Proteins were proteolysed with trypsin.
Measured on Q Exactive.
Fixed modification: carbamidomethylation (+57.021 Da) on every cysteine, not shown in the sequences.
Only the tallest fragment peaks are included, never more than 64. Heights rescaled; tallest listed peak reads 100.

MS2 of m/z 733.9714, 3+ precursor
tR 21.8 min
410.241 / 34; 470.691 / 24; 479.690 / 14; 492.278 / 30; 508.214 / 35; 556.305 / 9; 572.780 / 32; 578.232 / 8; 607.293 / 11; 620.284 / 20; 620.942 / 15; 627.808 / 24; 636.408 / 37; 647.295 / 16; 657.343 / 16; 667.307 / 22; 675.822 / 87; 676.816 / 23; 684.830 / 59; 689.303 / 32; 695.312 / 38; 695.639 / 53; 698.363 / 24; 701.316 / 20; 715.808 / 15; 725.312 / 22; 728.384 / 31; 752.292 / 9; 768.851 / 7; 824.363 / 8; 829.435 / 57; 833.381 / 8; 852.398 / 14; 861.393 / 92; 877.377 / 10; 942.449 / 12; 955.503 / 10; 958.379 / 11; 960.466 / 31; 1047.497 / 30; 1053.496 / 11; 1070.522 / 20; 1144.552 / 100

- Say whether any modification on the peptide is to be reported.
  Yes, it carries phosphorylation on S9.

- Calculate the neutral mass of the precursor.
  2198.892 Da, obtained as 3 × (m/z − 1.00728).

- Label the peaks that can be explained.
  479.69 b9-H3PO4++
572.78 y10++
607.29 y11-H3PO4++
657.34 y5
675.82 y12-H3PO4++
701.32 prec-H3PO4+++
715.81 y12-H2O++
728.38 y6
752.29 b7
768.85 y14-H3PO4++
829.44 y7
861.39 y16-H3PO4++
942.45 y8-H2O
958.38 b9-H3PO4
960.47 y8
1047.50 y9
1144.55 y10

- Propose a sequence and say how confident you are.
  #1 ENHGQADHS[+79.9663]PSMTATHFPR (99%)